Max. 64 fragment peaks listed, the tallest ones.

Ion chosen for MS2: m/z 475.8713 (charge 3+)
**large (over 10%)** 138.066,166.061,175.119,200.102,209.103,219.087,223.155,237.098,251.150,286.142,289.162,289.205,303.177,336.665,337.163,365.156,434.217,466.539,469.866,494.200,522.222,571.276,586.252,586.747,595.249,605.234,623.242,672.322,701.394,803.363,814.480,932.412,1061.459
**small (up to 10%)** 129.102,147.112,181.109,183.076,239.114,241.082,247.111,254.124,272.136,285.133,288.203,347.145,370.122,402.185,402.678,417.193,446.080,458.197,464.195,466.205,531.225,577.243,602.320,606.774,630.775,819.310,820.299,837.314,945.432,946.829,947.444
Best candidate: [Formyl]-HAQEEMTHMQR
Confidence: 0.90
Chemical formula: C56H88N20O20S2
Calculated mass: 1424.5925 Da
Error: -0.3 ppm
Explained intensity: 75%
Backbone bonds with an ion: 10 of 10
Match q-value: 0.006
Neutral mass: 1424.592 Da
Fragment ions: y1 175.119, y2 303.177, y3 434.217, y4 571.276, y4^2+ 286.142, y5 672.322, y5^2+ 336.665, y6 803.363, y6^2+ 402.185, y7 932.412, y8 1061.459, y8^2+ 531.225, y10^2+ 630.775, b1 166.061, b2 237.098, b3 365.156, b4 494.200, b5 623.242, y3-NH3 417.193, y7-NH3^2+ 458.197, y8-H2O^2+ 522.222, y9-H2O^2+ 586.252, y9-NH3^2+ 586.747, b2-H2O 219.087, b3-H2O 347.145, b5-H2O 605.234, b7-H2O 837.314, a1 138.066, a2 209.103, a3 337.163, a4 466.205, a5 595.249, prec-H2O^3+ 469.866, AQ internal 200.102, TH internal 239.114

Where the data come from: enzyme=trypsin. Fragmentation: HCD; instrument: Q Exactive.